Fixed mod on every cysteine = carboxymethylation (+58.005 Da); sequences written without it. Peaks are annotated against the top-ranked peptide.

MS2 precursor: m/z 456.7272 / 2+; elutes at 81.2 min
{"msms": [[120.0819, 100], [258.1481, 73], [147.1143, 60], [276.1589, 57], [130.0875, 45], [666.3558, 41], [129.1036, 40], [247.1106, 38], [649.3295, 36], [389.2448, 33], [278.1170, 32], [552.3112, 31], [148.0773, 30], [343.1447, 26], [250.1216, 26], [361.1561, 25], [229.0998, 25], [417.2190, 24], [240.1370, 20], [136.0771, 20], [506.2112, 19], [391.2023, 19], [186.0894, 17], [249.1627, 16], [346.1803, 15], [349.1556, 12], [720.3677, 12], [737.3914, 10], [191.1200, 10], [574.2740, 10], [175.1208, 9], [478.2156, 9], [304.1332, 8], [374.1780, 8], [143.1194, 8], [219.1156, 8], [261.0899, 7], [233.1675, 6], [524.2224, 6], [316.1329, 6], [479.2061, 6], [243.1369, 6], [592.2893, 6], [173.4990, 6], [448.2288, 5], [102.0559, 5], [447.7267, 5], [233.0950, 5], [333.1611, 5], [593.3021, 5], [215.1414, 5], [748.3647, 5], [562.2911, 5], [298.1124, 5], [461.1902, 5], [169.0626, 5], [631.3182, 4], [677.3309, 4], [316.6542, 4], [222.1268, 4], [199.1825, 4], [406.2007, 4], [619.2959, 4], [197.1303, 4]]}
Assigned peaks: y1 147.1143, y2 276.1589, y3 389.2448, y4 552.3112, y5 666.3558, y6 737.3914, b2 247.1106, b3 361.1561, b4 524.2224, y1-H2O 129.1036, y1-NH3 130.0875, y2-H2O 258.1481, y5-NH3 649.3295, y6-NH3 720.3677, b2-H2O 229.0998, b3-H2O 343.1447, b4-H2O 506.2112, b5-H2O 619.2959, a1 148.0773, a2 219.1156, a3 333.1611, p-H2O 2+ 447.7267, int AN 186.0894, int IE-CO 215.1414, int IE 243.1369, int NY-CO 250.1216, int NY 278.1170, int ANY 349.1556, int NYI 391.2023, int YIE 406.2007, imm. E 102.0559, imm. F 120.0819, imm. Y 136.0771, p-H2O 2+ isotope 448.2288
ID: (fo)-FANYIEK (prob. 85%)
PTMs: formylation on the N-terminus
Formula: C43H61N9O13
Measured neutral mass: 911.440 Da

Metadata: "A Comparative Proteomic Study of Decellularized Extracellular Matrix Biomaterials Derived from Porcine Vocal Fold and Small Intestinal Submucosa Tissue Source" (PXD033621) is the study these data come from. Species of origin: Sus scrofa. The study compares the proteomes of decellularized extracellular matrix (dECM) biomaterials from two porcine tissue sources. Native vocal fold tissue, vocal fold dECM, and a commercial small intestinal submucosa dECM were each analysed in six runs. Recorded for this sample: material: small intestinal submucosa; treatment: decellularized (commercial). Proteins were subjected to digestion with trypsin. Instrument: Orbitrap Fusion.